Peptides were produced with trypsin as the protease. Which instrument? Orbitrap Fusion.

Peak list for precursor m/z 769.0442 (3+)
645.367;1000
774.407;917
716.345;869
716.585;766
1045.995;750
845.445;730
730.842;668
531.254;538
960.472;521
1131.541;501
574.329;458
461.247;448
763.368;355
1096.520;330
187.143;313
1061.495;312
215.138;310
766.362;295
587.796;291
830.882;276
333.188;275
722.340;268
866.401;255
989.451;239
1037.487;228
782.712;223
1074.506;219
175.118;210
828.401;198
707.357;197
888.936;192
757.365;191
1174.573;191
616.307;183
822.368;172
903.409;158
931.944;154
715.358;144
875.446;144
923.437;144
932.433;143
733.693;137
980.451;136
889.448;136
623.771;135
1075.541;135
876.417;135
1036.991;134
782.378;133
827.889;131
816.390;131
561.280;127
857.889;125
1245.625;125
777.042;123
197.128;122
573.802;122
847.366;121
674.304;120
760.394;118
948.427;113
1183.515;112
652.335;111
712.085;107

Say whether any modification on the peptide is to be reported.
Modifications to report: none.

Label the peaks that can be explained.
- y1 +R, 175.118
- y3 +SA, 333.188
- y4 +Q, 461.247
- y5 +L, 574.329
- y6 +A, 645.367
- y7 +E, 774.407
- y8 +A, 845.445
- y9 +D, 960.472
- y10 +N, 1074.506
- y11 +G, 1131.541
- y16^2, 827.889
- y18^2 +AH, 931.944
- y19^2 +D, 989.451
- y20^2 +L, 1045.995
- y21^2 +T, 1096.520
- b2 +IT, 215.138
- b8, 875.446
- b10 +GE, 1061.495
- b10^2, 531.254
- b11 +L, 1174.573
- b11^2, 587.796
- b12^2 +G, 616.307
- b14^2 +ND, 730.842
- b15^2 +A, 766.362
- b16^2 +E, 830.882
- b17^2 +A, 866.401
- y18-17^2, 923.437
- y19-18^2, 980.451
- y20-18^2, 1036.991
- y20-17^2, 1037.487
- b2-18, 197.128
- b15-18^2, 757.365
- b16-17^2, 822.368
- b17-17^2, 857.889
- a2, 187.143
- precursor-17^3, 763.368

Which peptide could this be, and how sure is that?
ITLDAHHSGELGNDAEALQSAR, 99%

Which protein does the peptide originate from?
TRAP transporter solute receptor, DctP family (CLOSTASPAR_06538, C0DB83, [Clostridium] asparagiforme), residues 101 to 122 (shared; other genes: 1).